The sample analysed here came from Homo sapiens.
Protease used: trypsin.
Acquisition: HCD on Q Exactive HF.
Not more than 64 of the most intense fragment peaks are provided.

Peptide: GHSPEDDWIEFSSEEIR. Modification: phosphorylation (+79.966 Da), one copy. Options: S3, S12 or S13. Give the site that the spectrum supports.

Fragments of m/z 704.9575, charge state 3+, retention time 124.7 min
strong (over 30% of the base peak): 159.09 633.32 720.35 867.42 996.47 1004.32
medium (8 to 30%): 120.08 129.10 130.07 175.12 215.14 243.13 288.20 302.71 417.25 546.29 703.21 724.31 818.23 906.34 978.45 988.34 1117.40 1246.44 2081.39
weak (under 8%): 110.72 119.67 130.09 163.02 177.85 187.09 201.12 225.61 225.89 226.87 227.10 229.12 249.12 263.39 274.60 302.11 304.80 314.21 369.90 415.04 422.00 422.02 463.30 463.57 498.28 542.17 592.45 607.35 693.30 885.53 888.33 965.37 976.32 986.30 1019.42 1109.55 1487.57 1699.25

Agreement with y6 at 720.35, y7 at 867.42 and y8 at 996.47 is found for S3 but not for S12. Compatible with y6 at 720.35, y7 at 867.42 and y8 at 996.47: S3. Not compatible: S13. The site of modification is S3; the peptide is GHS(ph)PEDDWIEFSSEEIR.

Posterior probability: 99%
Assigned peaks:
imm. F 120.08
imm. W 159.09
y1 175.12
internal IE-CO 215.14
internal PE 227.10
internal IE 243.13
y2 288.20
internal DW 302.11
y3 417.25
y4 546.29
y5 633.32
b6 703.21
y6 720.35
b7 818.23
y7 867.42
b8-H3PO4 906.34
a8 976.32
y8-H2O 978.45
b8-H2O 986.30
y8 996.47
b8 1004.32
b9-H3PO4 1019.42
y9 1109.55
b9 1117.40
b10 1246.44